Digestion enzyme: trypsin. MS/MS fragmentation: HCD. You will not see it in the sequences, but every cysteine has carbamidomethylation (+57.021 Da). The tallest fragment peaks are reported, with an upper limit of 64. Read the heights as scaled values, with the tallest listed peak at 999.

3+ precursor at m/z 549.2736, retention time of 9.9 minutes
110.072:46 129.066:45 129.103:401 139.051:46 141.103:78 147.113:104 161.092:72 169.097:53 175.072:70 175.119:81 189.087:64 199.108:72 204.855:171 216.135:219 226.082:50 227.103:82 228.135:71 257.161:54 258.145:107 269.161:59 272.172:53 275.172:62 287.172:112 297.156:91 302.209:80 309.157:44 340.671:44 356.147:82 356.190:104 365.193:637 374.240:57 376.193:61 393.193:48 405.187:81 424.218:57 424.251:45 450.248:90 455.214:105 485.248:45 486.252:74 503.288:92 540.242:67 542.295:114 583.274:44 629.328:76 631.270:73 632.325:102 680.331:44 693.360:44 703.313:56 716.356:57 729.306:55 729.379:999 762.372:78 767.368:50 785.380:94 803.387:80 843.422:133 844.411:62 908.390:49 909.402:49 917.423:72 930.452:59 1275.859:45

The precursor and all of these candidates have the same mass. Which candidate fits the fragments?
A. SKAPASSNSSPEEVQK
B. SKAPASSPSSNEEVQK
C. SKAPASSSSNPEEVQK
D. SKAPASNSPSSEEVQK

C, namely SKAPASSSSNPEEVQK.

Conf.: near certain, 99%
Fragment assignments:
  129.103 y(1)-18
  141.103 int. AP-28
  147.113 y(1)
  169.097 int. AP
  175.072 int. SS
  199.108 b(2)-17
  216.135 b(2)
  227.103 int. PE
  228.135 b(5)(2+)
  257.161 y(2)-18
  258.145 y(2)-17
  269.161 b(3)-18
  275.172 y(2)
  287.172 b(3)
  356.147 int. PEE
  356.190 y(6)-18(2+)
  365.193 y(6)(2+)
  374.240 y(3)
  393.193 b(9)-18(2+)
  455.214 int. PEEV
  486.252 y(4)-17
  503.288 y(4)
  542.295 b(6)
  583.274 int. PEEVQ
  629.328 b(7)
  632.325 y(5)
  680.331 y(13)(2+)
  716.356 b(8)
  729.379 y(6)
  785.380 b(9)-18
  803.387 b(9)
  843.422 y(7)
  917.423 b(10)
  930.452 y(8)